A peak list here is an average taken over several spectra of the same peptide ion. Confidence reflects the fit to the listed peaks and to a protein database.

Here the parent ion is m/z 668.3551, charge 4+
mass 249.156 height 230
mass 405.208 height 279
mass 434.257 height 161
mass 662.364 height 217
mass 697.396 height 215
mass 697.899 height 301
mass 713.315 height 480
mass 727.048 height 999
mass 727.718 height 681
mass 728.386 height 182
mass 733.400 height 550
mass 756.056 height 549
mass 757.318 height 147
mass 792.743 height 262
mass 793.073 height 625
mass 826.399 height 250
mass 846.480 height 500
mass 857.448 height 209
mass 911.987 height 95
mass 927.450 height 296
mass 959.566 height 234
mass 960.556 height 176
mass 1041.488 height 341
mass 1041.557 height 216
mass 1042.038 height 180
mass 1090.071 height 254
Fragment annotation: 249.16 a2, 405.21 b3, 434.26 y4, 662.36 y6, 697.40 y13^2, 697.90 y13^2 13C, 727.05 y21^3, 733.40 y7, 756.06 y22^3, 846.48 y8, 911.99 y17^2, 959.57 y9, 960.56 y9 13C, 1090.07 y21^2
Call: YLQSPGTTDDAKPVTHLLAIDLSSK (0.90)
PTMs: none
Molecular formula: C118H192N30O40
Cleavages seen: 9 of 24
Order not fixed by the main ion series: Y1-Q3, P5-T8, D9-K12, P13-H16, I20-D21, L22-K25

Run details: Sample source (organism): Zea mays. MS2 fragmentation method: CID.